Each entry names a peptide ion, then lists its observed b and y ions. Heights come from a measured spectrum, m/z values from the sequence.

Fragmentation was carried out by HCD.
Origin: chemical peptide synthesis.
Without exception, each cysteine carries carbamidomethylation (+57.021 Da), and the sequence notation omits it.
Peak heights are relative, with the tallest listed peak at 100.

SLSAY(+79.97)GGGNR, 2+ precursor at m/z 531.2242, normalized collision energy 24
861.325 [76] (y(8))
774.293 [23] (y(7))
703.256 [28] (y(6))
602.222 [3] (b(5))
487.708 [5] (y(9)++)
460.226 [17] (y(5))
431.166 [100] (y(8)++)
403.205 [3] (y(4))
387.650 [8] (y(7)++)
359.193 [2] (b(4))
346.183 [1] (y(3))
289.162 [1] (y(2))
288.155 [10] (b(3))
201.123 [31] (b(2))

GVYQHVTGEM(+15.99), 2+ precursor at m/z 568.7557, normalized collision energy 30
980.414 [28] (y(8))
971.458 [31] (b(9))
842.416 [8] (b(8))
817.351 [8] (y(7))
785.394 [17] (b(7))
689.292 [12] (y(6))
684.346 [21] (b(6))
585.278 [12] (b(5))
552.233 [4] (y(5))
490.711 [10] (y(8)++)
453.165 [14] (y(4))
352.117 [15] (y(3))
320.160 [5] (b(3))
295.096 [5] (y(2))
166.053 [100] (y(1))
157.097 [16] (b(2))

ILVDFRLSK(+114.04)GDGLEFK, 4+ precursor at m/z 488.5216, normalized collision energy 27
1007.516 [2] (y(8))
862.952 [21] (y(14)++)
813.418 [100] (y(13)++)
765.378 [23] (y(7))
755.904 [33] (y(12)++)
708.356 [9] (y(6))
682.370 [4] (y(11)++)
613.332 [10] (y(15)+++)
593.329 [17] (y(5))
575.637 [34] (y(14)+++)
547.777 [3] (y(9)++)
542.614 [4] (y(13)+++)
536.308 [2] (y(4))
504.261 [13] (y(8)++)
441.271 [3] (b(4))
423.224 [4] (y(3))
294.181 [17] (y(2))
227.175 [24] (b(2))
147.113 [5] (y(1))

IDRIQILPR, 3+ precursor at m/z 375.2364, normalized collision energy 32
739.446 [13] (b(6))
626.362 [22] (b(5))
505.809 [100] (y(8)++)
498.340 [16] (y(4))
475.295 [2] (b(8)++)
448.295 [27] (y(7)++)
385.219 [5] (b(3))
313.685 [2] (b(5)++)
272.172 [27] (y(2))
175.119 [16] (y(1))

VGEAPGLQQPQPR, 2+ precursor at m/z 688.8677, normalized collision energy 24
1105.564 [3] (b(11))
1091.596 [4] (y(10))
1020.559 [61] (y(9))
923.506 [6] (y(8))
880.452 [7] (b(9))
866.484 [2] (y(7))
753.400 [11] (y(6))
752.394 [4] (b(8))
639.333 [3] (y(12)++)
625.342 [10] (y(5))
624.335 [5] (b(7))
610.823 [2] (y(11)++)
546.301 [26] (y(10)++)
510.783 [100] (y(9)++)
497.283 [15] (y(4))
454.230 [2] (b(5))
357.177 [24] (b(4))
286.140 [9] (b(3))
272.172 [5] (y(2))
157.097 [3] (b(2))

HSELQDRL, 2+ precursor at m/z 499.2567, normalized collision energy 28
860.447 [100] (y(7))
773.415 [47] (y(6))
710.310 [5] (b(6))
644.373 [15] (y(5))
595.283 [5] (b(5))
531.289 [7] (y(4))
467.225 [5] (b(4))
433.709 [48] (b(7)++)
403.230 [5] (y(3))
354.141 [3] (b(3))
288.203 [13] (y(2))
225.098 [33] (b(2))
132.102 [3] (y(1))

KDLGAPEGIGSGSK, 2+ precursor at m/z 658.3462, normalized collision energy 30
1187.590 [28] (y(13))
1169.580 [4] (b(13))
1082.548 [2] (b(12))
1072.563 [28] (y(12))
1025.526 [2] (b(11))
959.479 [35] (y(11))
938.494 [2] (b(10))
902.458 [12] (y(10))
881.473 [6] (b(9))
831.421 [100] (y(9))
768.389 [3] (b(8))
734.368 [3] (y(8))
711.367 [4] (b(7))
605.325 [15] (y(7))
548.304 [4] (y(6))
485.272 [33] (b(5))
435.220 [21] (y(5))
416.214 [4] (y(9)++)
414.235 [4] (b(4))
378.198 [6] (y(4))
357.213 [13] (b(3))
291.166 [6] (y(3))
244.129 [19] (b(2))
234.145 [5] (y(2))
147.113 [4] (y(1))

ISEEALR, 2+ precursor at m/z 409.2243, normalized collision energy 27
704.357 [100] (y(6))
617.325 [51] (y(5))
488.283 [19] (y(4))
359.240 [11] (y(3))
352.682 [1] (y(6)++)
288.203 [3] (y(2))
201.123 [15] (b(2))
175.119 [7] (y(1))